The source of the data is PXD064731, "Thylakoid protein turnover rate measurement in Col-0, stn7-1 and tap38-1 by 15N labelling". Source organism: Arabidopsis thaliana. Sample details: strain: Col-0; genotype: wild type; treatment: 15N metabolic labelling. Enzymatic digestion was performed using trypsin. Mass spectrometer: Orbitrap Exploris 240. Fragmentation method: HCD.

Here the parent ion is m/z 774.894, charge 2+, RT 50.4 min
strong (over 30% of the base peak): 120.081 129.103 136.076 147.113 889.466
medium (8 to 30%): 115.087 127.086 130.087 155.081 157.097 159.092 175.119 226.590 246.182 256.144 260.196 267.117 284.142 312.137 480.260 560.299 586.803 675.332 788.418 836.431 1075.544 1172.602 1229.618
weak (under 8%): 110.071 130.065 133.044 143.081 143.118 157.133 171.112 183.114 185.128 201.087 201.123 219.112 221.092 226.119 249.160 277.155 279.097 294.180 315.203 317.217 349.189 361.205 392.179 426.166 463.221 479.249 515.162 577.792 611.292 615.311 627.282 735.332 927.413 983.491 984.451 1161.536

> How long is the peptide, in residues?
It contains 14 residues.

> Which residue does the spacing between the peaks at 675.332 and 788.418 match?
The interval measures 113.086 and matches leucine or isoleucine (L/I), residue mass 113.084.

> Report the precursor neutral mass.
1547.773 Da, the result of (m/z minus 1.00728) times 2.

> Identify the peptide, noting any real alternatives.
1. GVYGPWTIDQADVK (confident)

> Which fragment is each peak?
136.076: imm Y, 129.103: a_2, 889.466: y_8, 147.113: y_1, 1172.602: y_10, 788.418: y_7, 586.803: y_10 2+, 1229.618: y_11, 675.332: y_6, 246.182: y_2, 1075.544: y_9, 284.142: internal PW, 159.092: imm W, 130.087: y_1-NH3, 127.086: internal GP-CO, 155.081: internal GP, 256.144: internal PW-CO, 157.097: b_2, 560.299: y_5, 221.092: internal YG, 577.792: y_10-H2O 2+, 361.205: y_3, 615.311: y_11 2+

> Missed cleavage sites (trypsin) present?
The peptide contains none.

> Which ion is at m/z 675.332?
m/z 675.332, ion y_6, the last 6 residues (DQADVK), charge 1+.